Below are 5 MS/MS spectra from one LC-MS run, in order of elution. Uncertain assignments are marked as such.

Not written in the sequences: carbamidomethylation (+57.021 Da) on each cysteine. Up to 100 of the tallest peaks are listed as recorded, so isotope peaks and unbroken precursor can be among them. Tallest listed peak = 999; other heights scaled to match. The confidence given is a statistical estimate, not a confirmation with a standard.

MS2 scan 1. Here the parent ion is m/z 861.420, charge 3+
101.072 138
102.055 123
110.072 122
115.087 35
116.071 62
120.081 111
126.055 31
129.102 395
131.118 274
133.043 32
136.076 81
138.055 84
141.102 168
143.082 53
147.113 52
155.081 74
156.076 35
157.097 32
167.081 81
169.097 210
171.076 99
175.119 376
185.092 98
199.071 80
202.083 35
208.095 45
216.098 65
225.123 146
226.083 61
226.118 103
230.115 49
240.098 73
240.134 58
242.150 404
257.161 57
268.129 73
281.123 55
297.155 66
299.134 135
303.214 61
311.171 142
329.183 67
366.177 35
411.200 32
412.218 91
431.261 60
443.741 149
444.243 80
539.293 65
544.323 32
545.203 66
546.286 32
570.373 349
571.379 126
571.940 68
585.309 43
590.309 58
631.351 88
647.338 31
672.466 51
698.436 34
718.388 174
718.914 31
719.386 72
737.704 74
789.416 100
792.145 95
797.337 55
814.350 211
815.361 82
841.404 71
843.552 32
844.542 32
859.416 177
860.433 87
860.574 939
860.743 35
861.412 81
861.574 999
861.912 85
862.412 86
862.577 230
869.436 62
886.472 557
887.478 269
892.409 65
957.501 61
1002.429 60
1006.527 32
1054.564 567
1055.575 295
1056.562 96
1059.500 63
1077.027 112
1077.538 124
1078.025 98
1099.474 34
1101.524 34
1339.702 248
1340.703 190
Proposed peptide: LQSTPGAANKCDPSTPAPASSAALNR, 90%
PTMs: only the fixed ones | Chemical formula: C106H176N34O39S | Source protein: mRNA-decapping enzyme 1B (DCP1B, Q8IZD4) | Location: 359-384 | Species: Homo sapiens
Assignments:
101.072	imm Q
133.043	imm C(cam)
175.119	y1
225.123	b2-NH3
226.118	PGA internal
230.115	SAA internal
240.134	APA internal
242.150	b2
297.155	PGAA internal
311.171	b3-H2O
329.183	b3
411.200	PGAAN internal
412.218	b4-H2O
443.741	y9^2
444.243	y9^2 iso1
539.293	PGAANK internal
544.323	y5
631.351	y6
718.388	y7
719.386	y7 iso1
789.416	y8
869.436	y9-NH3
886.472	y9
887.478	y9 iso1
957.501	y10
1054.564	y11
1055.575	y11 iso1
1077.027	y22^2
1077.538	y22^2 iso1
1339.702	y14
1340.703	y14 iso1

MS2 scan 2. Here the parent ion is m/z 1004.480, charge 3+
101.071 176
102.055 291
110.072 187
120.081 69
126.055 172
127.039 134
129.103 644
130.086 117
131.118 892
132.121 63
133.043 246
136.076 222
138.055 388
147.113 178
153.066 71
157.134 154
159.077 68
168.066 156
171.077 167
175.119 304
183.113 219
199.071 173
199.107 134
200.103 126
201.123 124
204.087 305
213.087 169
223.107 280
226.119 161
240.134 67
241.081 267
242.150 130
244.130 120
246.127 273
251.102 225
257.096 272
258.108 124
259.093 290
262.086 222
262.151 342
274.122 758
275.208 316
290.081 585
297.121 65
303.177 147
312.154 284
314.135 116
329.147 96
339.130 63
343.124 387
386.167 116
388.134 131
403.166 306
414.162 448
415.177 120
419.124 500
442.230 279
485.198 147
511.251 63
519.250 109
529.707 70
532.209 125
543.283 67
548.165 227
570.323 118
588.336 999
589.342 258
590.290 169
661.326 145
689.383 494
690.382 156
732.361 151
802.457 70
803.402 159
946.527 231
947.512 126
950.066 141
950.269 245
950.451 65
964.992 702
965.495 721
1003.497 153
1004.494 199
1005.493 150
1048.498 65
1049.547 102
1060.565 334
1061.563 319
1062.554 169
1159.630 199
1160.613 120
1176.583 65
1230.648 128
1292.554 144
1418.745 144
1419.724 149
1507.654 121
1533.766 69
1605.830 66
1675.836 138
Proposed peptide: ICEEETGSTSIQAADSTAVNGSITPTDKK at M+1, 90%
PTMs: only the fixed ones | Chemical formula: C122H204N34O52S | Source protein: Cytokine-like nuclear factor N-PAC (GLYR1, Q49A26) | Location: 241-269 | Species: Homo sapiens
Assignments:
101.071	imm Q
102.055	imm E
129.103	y1-H2O
130.086	y1-NH3
133.043	imm C(cam)
147.113	y1
246.127	a2
258.108	AAD internal
274.122	b2
275.208	y2
314.135	PTD internal
386.167	QAAD internal
388.134	EEE internal
403.166	b3
419.124	CEE internal
442.230	PTDK internal
532.209	b4
548.165	CEEE internal
570.323	y5-H2O
588.336	y5
589.342	y5 iso1
689.383	y6
690.382	y6 iso1
802.457	y7
946.527	y9
1060.565	y10
1061.563	y10 iso1
1159.630	y11
1418.745	y14
1533.766	y15
1675.836	y17

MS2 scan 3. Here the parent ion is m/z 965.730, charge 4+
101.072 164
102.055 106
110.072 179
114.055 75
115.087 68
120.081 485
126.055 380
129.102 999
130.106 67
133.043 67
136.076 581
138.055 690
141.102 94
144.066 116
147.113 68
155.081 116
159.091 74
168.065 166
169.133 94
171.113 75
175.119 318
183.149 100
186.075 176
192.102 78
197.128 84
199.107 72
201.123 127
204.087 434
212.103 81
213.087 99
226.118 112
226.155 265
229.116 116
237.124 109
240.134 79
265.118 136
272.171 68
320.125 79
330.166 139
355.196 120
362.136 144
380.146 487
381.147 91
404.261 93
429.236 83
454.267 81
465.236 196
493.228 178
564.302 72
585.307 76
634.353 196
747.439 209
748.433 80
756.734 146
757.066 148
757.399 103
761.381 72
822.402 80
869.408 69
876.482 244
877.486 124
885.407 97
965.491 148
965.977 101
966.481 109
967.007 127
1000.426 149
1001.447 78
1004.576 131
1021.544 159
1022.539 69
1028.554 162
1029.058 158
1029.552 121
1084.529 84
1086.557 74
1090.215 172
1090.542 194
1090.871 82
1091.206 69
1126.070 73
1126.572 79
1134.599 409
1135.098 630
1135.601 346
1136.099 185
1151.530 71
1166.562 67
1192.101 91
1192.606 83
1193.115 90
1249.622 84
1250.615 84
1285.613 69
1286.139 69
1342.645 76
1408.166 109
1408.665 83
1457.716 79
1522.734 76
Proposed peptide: YTDLVPKEVMN[Deamidated]ADDPDLQRPDEEAIKEITEKTR, 85% or YTDLVPKEVMNADDPDLQRPDEEAIKEITEKTR at M+1, 10%
The 1 Da shift has two readings: isotope or deamidation.
PTMs: deamidation on N11 | Chemical formula: C165H267N43O61S | Source protein: SNW domain-containing protein 1 (SNW1, Q13573) | Location: 116-148 | Species: Homo sapiens
Assignments, assuming the first:
101.072	imm Q
102.055	imm E
136.076	imm Y
175.119	y1
237.124	a2
265.118	b2
330.166	TDL internal
355.196	PKE internal
362.136	b3-H2O
380.146	b3
381.147	b3 iso1
404.261	y3
429.236	TDLV internal
454.267	VPKE internal
465.236	b8-NH3^2
493.228	b4
585.307	PKEVM internal
634.353	y5
747.439	y6
756.734	y19^3
757.066	y19^3 iso1
757.399	y19^3 iso2
876.482	y7
877.486	y7 iso1
1004.576	y8
1028.554	y17^2
1029.058	y17^2 iso1
1029.552	y17^2 iso2
1090.215	y28^3
1090.542	y28^3 iso1
1090.871	y28^3 iso2
1091.206	y28^3 iso3
1126.070	y19-NH3^2
1126.572	y19-NH3^2 iso1
1134.599	y19^2
1135.098	y19^2 iso1
1135.601	y19^2 iso2
1136.099	y19^2 iso3
1192.101	y20^2
1192.606	y20^2 iso1
1193.115	y20^2 iso2
1249.622	y21^2
1408.166	y24^2
1408.665	y24^2 iso1
1457.716	y25^2

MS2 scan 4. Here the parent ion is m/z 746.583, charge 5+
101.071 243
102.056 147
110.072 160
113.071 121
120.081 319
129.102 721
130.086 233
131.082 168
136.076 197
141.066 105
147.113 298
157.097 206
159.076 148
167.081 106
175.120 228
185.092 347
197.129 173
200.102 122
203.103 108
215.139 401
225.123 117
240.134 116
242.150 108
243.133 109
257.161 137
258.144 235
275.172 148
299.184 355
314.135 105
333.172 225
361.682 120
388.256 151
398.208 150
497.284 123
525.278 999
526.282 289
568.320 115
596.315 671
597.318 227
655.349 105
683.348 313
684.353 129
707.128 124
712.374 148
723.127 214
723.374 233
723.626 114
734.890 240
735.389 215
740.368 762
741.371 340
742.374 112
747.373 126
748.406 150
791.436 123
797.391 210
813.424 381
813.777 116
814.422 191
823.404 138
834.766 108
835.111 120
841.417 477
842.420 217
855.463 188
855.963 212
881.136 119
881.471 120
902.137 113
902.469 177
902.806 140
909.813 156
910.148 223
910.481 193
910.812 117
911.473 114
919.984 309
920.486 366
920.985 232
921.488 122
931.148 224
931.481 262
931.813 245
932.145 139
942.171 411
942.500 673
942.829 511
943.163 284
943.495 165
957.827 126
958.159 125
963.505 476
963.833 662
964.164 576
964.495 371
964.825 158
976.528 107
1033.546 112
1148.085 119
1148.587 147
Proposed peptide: RAAPEASGTPSSDAVSRLEEEM[Oxidation]RKLQATVQELQK, 90%
PTMs: oxidation on M22 | Chemical formula: C154H262N48O57S | Source protein: Coronin-1A (CORO1A, P31146) | Location: 416-449 | Species: Homo sapiens
Assignments:
101.071	imm Q
102.056	imm E
129.102	y1-H2O
130.086	y1-NH3
147.113	y1
240.134	AAP internal
257.161	y2-H2O
258.144	y2-NH3
275.172	y2
299.184	b3
333.172	b7-H2O^2
361.682	b8-H2O^2
388.256	y3
497.284	a5
525.278	b5
526.282	b5 iso1
568.320	a6
596.315	b6
597.318	b6 iso1
655.349	a7
683.348	b7
684.353	b7 iso1
712.374	a8
740.368	b8
741.371	b8 iso1
742.374	b8 iso2
813.424	a9
814.422	a9 iso1
823.404	b9-H2O
841.417	b9
842.420	b9 iso1
902.137	y23^3
902.469	y23^3 iso1
902.806	y23^3 iso2
931.148	y24^3
931.481	y24^3 iso1
931.813	y24^3 iso2
932.145	y24^3 iso3
963.505	y25^3
963.833	y25^3 iso1
964.164	y25^3 iso2
964.495	y25^3 iso3

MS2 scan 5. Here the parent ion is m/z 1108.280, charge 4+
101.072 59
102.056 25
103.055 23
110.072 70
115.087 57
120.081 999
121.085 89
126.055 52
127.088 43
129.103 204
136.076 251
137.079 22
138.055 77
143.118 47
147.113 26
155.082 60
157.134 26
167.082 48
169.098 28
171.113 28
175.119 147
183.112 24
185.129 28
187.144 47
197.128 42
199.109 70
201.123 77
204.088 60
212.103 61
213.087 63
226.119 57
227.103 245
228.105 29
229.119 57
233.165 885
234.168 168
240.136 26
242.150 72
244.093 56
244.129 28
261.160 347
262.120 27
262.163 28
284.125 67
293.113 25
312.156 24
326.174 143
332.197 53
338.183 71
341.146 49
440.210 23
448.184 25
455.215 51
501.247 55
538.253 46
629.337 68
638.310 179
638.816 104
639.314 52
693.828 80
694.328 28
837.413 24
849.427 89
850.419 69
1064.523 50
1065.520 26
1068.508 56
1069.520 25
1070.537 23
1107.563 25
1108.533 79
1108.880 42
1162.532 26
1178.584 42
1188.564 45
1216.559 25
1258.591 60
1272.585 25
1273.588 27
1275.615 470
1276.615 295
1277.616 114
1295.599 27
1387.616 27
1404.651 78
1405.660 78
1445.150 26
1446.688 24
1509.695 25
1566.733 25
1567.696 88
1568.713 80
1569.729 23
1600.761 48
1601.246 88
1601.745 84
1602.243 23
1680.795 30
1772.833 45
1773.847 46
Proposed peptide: FIADGGPEVETIALQNNREN[Deamidated]QAFSFLYEPNSQGYKYYR, 30% or FIADGGPEVETIALQN[Deamidated]NRENQAFSFLYEPNSQGYKYYR, 20% or FIADGGPEVETIALQNN[Deamidated]RENQAFSFLYEPNSQGYKYYR, 20% or FIADGGPEVETIALQNNRENQ[Deamidated]AFSFLYEPNSQGYKYYR, 15%
The doubt is over which residue is modified.
Source protein: SURP and G-patch domain-containing protein 1 (SUGP1, Q8IWZ8) | Location: 273-310 | Species: Homo sapiens
Assignments, assuming the first:
101.072	imm Q
102.056	imm E
120.081	imm F
121.085	imm F iso1
127.088	GP-CO internal
136.076	imm Y
137.079	imm Y iso1
155.082	GP internal
157.134	IA-CO internal
175.119	y1
185.129	IA internal
199.109	PE-CO internal
201.123	EV-CO internal
212.103	PN internal
227.103	PE internal
228.105	PE internal iso1
229.119	EV internal
233.165	a2
234.168	a2 iso1
242.150	LQ internal
244.093	N[Deamidated]Q internal
261.160	b2
262.163	b2 iso1
284.125	GPE internal
293.113	YE internal
326.174	PEV internal
332.197	b3
338.183	y2
341.146	EPN internal
455.215	PEVE internal
501.247	y3
629.337	y4
638.310	y10^2
638.816	y10^2 iso1
639.314	y10^2 iso2
693.828	y11-H2O^2
694.328	y11-H2O^2 iso1
849.427	y6
1064.523	y8
1065.520	y8 iso1
1188.564	y19^2
1258.591	b23^2
1275.615	y10
1276.615	y10 iso1
1277.616	y10 iso2
1387.616	y11-NH3
1404.651	y11
1405.660	y11 iso1
1445.150	y23^2
1567.696	y12
1568.713	y12 iso1
1569.729	y12 iso2
1680.795	y13
1772.833	y29^2

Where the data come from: The biological source of the sample is Homo sapiens. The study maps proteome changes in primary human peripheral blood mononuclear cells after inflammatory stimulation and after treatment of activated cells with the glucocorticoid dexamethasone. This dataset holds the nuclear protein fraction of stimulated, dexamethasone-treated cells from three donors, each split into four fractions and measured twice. Sample conditions: material: peripheral blood mononuclear cells; treatment: inflammatory stimulation plus dexamethasone; extract: nuclear proteins; method: Q Exactive LC-MS/MS. Cleaved with trypsin. The fragments were produced by HCD.